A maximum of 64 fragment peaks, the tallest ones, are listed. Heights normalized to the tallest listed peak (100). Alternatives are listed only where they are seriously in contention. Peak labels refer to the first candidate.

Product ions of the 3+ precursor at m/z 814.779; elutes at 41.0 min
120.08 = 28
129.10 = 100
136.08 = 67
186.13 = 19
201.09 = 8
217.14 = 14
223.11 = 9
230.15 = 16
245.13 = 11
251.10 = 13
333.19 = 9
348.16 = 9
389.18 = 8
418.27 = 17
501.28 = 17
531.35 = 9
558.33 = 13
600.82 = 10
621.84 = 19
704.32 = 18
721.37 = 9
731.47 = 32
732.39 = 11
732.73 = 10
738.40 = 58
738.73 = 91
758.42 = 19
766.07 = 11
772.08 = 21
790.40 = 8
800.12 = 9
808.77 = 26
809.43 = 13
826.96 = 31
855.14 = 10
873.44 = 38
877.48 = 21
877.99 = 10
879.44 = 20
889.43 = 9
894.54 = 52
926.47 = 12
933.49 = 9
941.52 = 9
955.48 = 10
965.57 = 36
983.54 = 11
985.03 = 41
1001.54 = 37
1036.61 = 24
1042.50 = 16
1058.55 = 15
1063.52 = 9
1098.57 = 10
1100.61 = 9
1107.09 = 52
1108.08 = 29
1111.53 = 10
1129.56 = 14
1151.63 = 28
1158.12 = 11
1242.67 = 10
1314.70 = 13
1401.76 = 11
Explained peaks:
120.08	imm(F)
230.15	b2
501.28	y10^2+
558.33	y6
600.82	b11^2+
621.84	y13^2+
738.40	y22^3+
738.73	y22^3+ 13C
758.42	y8
772.08	y23^3+
790.40	b7
808.77	prec-H2O^3+
826.96	y17^2+
873.44	y9
877.48	y18^2+
941.52	y19^2+
983.54	y10-H2O
985.03	y20^2+
1001.54	y10
1058.55	y21^2+
1098.57	y22-NH3^2+
1100.61	y11
1107.09	y22^2+
1242.67	y13
Match: KTPFSQTPAIEAAVKDAEAALAGR
P(correct): 0.99
PTMs: none
Theoretical neutral mass: 2441.2914 Da
Share of listed intensity explained: 45%
From protein: Phosphoglucosamine mutase (glmM, A0A4P6HRG0)
Location: 385-408
Looks chimeric with: FGKPGAYSAYSYDAAYSLLSAIK, charge 3, m/z 815.08; its peaks: b3 333.19, y4 418.27, y5 531.35, b7 721.37, y7 731.47, b9 879.44, y8 894.54, y9 965.57, y10 1036.61, b10 1042.50, y11 1151.63, y12 1314.70

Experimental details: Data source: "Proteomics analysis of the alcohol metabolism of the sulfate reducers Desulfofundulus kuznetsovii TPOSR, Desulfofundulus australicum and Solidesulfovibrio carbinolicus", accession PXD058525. Recorded for this sample: material: cells; genotype: wild type; treatment: electron donor: ethanol; dose: 20 mM; medium: sulfate basal medium with cobalt and vitamin B12; time: mid-exponential phase. The proteins were cleaved with trypsin. Instrument and fragmentation method: Orbitrap Exploris 480, HCD.